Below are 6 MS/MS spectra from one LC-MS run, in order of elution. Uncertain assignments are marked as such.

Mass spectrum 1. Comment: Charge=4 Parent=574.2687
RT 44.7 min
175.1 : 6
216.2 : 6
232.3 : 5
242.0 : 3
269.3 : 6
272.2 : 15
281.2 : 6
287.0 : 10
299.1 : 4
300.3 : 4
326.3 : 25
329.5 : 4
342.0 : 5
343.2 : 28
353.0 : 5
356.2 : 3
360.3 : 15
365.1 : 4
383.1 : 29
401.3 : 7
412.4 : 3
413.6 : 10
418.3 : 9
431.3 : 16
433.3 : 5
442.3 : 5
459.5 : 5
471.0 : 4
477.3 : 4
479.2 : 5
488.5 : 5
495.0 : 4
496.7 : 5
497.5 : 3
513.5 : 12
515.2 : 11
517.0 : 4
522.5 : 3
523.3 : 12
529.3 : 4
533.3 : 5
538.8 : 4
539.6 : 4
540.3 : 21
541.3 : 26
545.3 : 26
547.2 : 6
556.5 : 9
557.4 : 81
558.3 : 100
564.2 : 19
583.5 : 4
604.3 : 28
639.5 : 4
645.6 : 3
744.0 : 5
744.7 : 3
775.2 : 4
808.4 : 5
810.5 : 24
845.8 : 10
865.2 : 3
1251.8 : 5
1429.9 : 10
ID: RGP[Oxidation]GFGGYGPGSSAAAAAAAGEGGER, unlikely
Identified fragments: 343.2 y3-H2O | 604.3 y6 | 810.5 b19(2+) | 513.5 b5-H2O | 1429.9 y17 | 845.8 b20(2+) | 418.3 y4 | 401.3 y4-NH3 | 175.1 y1 | 547.2 y5 | 433.3 b9(2+) | 744.0 y18(2+) | 808.4 b8 | 775.2 b18(2+) | 299.1 a3 | 529.3 y5-H2O

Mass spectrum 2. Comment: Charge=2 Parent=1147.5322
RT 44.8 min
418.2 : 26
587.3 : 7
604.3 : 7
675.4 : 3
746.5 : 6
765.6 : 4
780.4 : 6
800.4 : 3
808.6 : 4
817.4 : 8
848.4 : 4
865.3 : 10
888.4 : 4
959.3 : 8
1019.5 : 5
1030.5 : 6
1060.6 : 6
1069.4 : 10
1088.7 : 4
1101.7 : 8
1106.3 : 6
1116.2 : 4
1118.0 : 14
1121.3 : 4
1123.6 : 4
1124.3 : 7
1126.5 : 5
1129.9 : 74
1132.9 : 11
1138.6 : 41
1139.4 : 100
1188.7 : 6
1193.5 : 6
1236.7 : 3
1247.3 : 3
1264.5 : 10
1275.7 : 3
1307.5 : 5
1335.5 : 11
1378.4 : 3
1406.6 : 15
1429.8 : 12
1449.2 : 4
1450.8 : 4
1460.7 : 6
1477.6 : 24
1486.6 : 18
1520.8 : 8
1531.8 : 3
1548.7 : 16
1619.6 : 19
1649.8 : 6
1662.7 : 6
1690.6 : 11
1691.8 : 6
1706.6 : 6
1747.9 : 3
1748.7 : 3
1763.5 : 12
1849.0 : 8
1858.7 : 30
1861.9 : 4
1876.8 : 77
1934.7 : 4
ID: RGP[Oxidation]GFGGYGPGSSAAAAAAAGEGGER, likely
Identified fragments: 1139.4 prec-NH3(2+) | 1876.8 b22 | 1138.6 prec-H2O(2+) | 1858.7 b22-H2O | 418.2 y4 | 1477.6 b17 | 1619.6 b19 | 1486.6 y18 | 1548.7 b18 | 1406.6 b16 | 1429.8 y17 | 1763.5 y21 | 1690.6 b20 | 1335.5 b15 | 865.3 b9 | 1069.4 y25(2+) | 1264.5 b14 | 1101.7 y13 | 817.4 y9 | 959.3 y11 | 604.3 y6 | 587.3 y6-NH3 | 1706.6 y20 | 1106.3 b12 | 1193.5 b13 | 1691.8 b20 M+1 | 746.5 y8 | 1030.5 y12 | 780.4 a8 | 1649.8 y19 | 1460.7 b17-NH3 | 1662.7 a20 | 1307.5 a15 | 1019.5 b11 | 888.4 y10 | 848.4 b9-NH3 | 800.4 y9-NH3 | 1747.9 b21 | 1531.8 b18-NH3 | 675.4 y7 | 1748.7 b21 M+1 | 1247.3 b14-NH3

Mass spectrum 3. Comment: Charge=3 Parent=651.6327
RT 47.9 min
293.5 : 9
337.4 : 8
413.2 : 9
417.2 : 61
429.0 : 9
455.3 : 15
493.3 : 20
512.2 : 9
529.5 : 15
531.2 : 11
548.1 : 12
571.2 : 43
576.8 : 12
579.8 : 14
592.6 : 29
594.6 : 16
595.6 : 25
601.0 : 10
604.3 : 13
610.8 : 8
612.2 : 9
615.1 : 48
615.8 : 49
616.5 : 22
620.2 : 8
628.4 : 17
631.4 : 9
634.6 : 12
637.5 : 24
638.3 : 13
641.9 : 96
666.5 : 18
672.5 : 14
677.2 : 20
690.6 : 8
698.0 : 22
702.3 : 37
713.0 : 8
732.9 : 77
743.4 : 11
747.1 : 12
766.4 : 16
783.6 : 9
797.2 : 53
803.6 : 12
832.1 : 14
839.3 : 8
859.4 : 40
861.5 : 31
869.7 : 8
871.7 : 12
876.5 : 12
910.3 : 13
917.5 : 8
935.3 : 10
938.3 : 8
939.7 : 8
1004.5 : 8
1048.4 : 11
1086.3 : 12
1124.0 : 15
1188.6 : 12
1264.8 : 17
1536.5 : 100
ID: unidentified

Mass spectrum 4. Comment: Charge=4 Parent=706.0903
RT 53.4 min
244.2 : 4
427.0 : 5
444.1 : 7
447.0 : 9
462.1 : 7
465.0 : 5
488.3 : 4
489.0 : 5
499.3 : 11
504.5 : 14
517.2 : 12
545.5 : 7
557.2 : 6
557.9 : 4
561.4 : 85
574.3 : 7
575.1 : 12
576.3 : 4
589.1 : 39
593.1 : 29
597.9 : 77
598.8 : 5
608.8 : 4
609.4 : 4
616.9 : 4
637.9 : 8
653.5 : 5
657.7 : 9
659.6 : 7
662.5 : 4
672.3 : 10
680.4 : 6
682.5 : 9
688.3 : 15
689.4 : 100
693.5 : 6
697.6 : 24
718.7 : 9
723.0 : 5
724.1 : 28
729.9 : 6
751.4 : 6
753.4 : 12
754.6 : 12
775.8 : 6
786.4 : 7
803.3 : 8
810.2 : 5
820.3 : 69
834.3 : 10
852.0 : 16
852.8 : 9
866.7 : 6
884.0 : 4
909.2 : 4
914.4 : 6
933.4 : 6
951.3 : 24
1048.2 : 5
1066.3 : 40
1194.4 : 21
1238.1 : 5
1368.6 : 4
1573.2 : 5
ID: GPGQQGPGGSGGAAAAAAAAGGLGGYGP[Oxidation]GQQGPR, unlikely
Identified fragments: 753.4 b20(2+) | 517.2 y10(2+) | 682.5 b18(2+) | 637.9 b17-H2O(2+) | 545.5 y11(2+) | 729.9 y16(2+) | 1238.1 b31-H2O(2+) | 488.3 y9(2+)

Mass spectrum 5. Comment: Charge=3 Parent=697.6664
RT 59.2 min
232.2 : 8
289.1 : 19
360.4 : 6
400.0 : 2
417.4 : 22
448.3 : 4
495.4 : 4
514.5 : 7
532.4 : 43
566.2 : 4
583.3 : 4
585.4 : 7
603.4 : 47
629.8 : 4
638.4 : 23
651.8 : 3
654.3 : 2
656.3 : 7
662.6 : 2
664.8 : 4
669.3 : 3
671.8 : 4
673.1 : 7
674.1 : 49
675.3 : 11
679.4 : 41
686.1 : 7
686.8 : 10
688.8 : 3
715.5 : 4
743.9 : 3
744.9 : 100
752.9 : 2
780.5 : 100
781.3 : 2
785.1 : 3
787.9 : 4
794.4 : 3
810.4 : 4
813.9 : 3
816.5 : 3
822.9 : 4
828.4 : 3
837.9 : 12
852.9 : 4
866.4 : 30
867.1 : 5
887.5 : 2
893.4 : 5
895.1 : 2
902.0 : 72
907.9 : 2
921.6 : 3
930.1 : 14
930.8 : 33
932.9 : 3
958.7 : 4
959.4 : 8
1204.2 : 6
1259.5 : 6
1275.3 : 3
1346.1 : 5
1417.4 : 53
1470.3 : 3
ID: GRGYGPGSGSDAAAAAAAADGAGGR, probable
Identified fragments: 744.9 b18(2+) | 780.5 b19(2+) | 902.0 b22(2+) | 674.1 b16(2+) | 603.4 y7 | 532.4 y6 | 930.8 b23(2+) | 866.4 b21(2+) | 638.4 b15(2+) | 417.4 y5 | 289.1 y3 | 837.9 b20(2+) | 232.2 y2 | 585.4 y7-H2O | 360.4 y4 | 816.5 y10 | 651.8 y16(2+) | 887.5 y11

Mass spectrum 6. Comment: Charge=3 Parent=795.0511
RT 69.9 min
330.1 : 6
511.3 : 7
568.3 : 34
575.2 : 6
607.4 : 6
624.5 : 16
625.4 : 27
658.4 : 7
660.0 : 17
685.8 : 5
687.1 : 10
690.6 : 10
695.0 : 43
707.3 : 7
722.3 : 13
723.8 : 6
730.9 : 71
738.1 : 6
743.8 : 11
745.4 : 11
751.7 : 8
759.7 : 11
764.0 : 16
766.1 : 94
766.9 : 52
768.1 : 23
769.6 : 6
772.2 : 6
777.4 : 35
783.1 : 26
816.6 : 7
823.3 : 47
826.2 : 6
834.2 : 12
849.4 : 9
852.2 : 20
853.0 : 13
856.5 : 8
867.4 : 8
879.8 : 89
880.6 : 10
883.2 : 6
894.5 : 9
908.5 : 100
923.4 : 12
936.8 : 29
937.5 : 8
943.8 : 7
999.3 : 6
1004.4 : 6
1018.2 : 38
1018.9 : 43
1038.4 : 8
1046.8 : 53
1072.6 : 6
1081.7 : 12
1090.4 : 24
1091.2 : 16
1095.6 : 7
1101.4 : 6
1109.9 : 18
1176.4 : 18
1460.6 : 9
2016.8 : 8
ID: GPGQQGPGGLGGAAAAAAAAGGLGGYGSGQ, probable
Identified fragments: 908.5 b24(2+) | 766.1 b20(2+) | 879.8 b23(2+) | 730.9 b19(2+) | 1046.8 b27(2+) | 823.3 b22(2+) | 695.0 b18(2+) | 1018.9 b26(2+) | 777.4 y9-H2O | 568.3 y6 | 936.8 b25(2+) | 625.4 y7 | 1090.4 b28(2+) | 852.2 y10 | 1176.4 b15 | 1109.9 b29-H2O(2+) | 660.0 b17(2+) | 624.5 b16(2+) | 853.0 y10 M+1 | 722.3 b19-H2O(2+) or b19-NH3(2+) | 834.2 y10-H2O | 923.4 y11 | 1081.7 b28-H2O(2+) | 1460.6 b19 | 849.4 b10 | 511.3 y5 | 330.1 y4-H2O | 738.1 y8

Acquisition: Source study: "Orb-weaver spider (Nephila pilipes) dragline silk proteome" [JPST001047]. Source species: Nephila pilipes. Conditions of this sample: material: dragline silk. Cleaved with trypsin. Instrument for these spectra: LTQ Orbitrap. Fragment tolerance: 0.5 m/z.